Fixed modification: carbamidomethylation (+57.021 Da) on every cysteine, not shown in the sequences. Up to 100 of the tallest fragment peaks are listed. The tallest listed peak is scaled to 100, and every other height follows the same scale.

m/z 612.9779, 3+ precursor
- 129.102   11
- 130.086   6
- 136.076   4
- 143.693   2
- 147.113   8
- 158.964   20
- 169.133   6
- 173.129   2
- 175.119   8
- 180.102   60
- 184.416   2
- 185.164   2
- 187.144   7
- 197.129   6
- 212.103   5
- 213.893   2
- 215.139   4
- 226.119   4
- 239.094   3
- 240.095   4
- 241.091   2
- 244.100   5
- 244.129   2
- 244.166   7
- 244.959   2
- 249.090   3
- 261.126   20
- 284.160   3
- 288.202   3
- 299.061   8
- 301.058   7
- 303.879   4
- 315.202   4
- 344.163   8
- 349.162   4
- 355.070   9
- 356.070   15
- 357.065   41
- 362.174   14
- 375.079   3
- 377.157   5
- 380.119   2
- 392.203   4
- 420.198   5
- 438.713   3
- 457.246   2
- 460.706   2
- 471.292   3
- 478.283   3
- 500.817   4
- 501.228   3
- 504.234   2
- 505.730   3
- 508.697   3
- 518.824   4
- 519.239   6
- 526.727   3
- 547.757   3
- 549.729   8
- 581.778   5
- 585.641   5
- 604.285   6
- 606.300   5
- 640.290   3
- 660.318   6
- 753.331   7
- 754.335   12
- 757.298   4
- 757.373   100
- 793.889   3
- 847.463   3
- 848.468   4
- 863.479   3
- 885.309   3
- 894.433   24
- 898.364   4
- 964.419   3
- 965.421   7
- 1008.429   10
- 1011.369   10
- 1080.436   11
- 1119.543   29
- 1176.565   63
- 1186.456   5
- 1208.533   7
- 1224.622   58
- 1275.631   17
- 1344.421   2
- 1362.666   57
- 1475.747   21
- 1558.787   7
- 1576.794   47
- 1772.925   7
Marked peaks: 175.12 [y1], 187.14 [int. TL-CO], 197.13 [b2-CH4SO], 215.14 [int. TL], 226.12 [int. PQ], 244.13 [int. SVG], 249.09 [int. M[Oxidation]T], 261.13 [b2], 344.16 [b3-H2O], 362.17 [b3], 420.20 [int. GPQH], 438.71 [y8-H2O++], 457.25 [b4-H2O], 604.29 [int. PQHPGS], 660.32 [y6], 757.37 [y7], 894.43 [y8], 1119.54 [y10], 1176.57 [y11], 1275.63 [y12], 1362.67 [y13], 1475.75 [y14], 1558.79 [y15-H2O], 1576.79 [y15]
Shortlist:
#1 LM[Oxidation]TLSVGPQHPGSGHFR, confident, 99%
Calculated mass: 1835.9101 Da | Cleavages seen: 10 of 16 | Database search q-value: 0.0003 | Protein: NADH-quinone oxidoreductase subunit D (nuoD, A0A060HPD0) | Organism: Nitrososphaera viennensis | Neutral mass: 1835.912 Da | Stretches of unproven order: L1-M2, P8-Q9, G12-F16

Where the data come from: Derived from Nitrososphaera viennensis EN76. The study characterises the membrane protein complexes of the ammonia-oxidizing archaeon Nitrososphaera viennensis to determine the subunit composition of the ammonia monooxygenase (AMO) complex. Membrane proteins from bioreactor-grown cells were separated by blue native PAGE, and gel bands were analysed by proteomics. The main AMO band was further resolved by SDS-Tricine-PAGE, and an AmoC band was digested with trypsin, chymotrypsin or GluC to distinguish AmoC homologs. Peptides were produced with trypsin as the protease. Analysis was carried out on Q Exactive HF. Peaks come from MaxQuant's processed lists, in which most multiply charged fragments are given as 1+.